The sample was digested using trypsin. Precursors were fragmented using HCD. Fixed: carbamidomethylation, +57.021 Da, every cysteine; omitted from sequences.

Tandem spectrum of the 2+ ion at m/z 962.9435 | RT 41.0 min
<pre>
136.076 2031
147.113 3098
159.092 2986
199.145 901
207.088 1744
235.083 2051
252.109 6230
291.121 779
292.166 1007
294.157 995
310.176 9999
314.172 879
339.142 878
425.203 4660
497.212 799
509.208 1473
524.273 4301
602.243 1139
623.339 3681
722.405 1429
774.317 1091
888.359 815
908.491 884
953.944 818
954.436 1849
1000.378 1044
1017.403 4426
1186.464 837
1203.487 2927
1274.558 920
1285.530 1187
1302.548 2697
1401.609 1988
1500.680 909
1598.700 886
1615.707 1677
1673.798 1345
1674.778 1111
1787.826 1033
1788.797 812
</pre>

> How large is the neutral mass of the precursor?
Multiplying (m/z − 1.00728) by 2 gives a neutral mass of 1923.872 Da.

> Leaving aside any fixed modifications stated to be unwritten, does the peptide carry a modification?
Nope.

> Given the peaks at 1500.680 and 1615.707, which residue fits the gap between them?
The peaks are 115.027 apart, matching aspartate (D) with residue mass 115.027.

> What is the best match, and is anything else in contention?
HNSGTYNNEWVVVDYK (prob. 99%)

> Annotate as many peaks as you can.
y2 = 310.176 | b2 = 252.109 | y3 = 425.203 | b9 = 1017.403 | y4 = 524.273 | y5 = 623.339 | y1 = 147.113 | imm W = 159.092 | b10 = 1203.487 | b11 = 1302.548 | b2-17 = 235.083 | imm Y = 136.076 | b12 = 1401.609 | precursor-17^2 = 954.436 | b14 = 1615.707 | b9^2 = 509.208 | y6 = 722.405 | y14 = 1673.798 | b11-17 = 1285.530 | b10^2 = 602.243 | b7 = 774.317 | b9-17 = 1000.378 | y15 = 1787.826 | y2-18 = 292.166 | a11 = 1274.558 | b13 = 1500.680 | VV internal = 199.145 | b14-17 = 1598.700 | y7 = 908.491 | VVD internal = 314.172 | b3 = 339.142 | b10-17 = 1186.464 | precursor-18^2 = 953.944 | b8 = 888.359 | b5 = 497.212

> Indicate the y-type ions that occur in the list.
y1, y2, y3, y4, y5, y6, y7, y14 and y15.

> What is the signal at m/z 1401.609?
m/z 1401.609 corresponds to b12, i.e. the first 12 residues (HNSGTYNNEWVV), charge 1+.

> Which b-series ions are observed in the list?
b2, b3, b5, b7, b8, b9, b10, b11, b12, b13 and b14.